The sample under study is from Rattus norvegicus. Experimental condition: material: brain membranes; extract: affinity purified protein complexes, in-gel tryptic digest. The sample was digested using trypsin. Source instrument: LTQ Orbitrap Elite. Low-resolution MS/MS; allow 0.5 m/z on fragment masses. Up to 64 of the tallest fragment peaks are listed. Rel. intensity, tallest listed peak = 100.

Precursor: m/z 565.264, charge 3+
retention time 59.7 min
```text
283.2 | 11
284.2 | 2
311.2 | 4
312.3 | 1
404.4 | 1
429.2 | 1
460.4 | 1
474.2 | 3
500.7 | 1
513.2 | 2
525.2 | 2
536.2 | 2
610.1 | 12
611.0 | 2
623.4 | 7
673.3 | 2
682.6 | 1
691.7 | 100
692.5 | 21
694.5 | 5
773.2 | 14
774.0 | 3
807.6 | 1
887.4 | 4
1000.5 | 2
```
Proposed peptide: YEGYC[+57.0215]VDLAYEIAK
Match confidence: probable, 90%
Calculated mass: 1692.7705 Da
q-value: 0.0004
Source protein: Glutamate receptor 3 (Gria3, P19492)
Protein's organism: Rattus norvegicus
Observed mass: 1692.770 Da
Residues the ladder does not order: Y1-C5, V6-D7, E11-K14
Labelled peaks: 460.4 is y4+, 623.4 is y5+, 694.5 is y6+, 807.6 is y7+, 673.3 is b5+, 887.4 is b7+, 1000.5 is b8+, 536.2 is b9++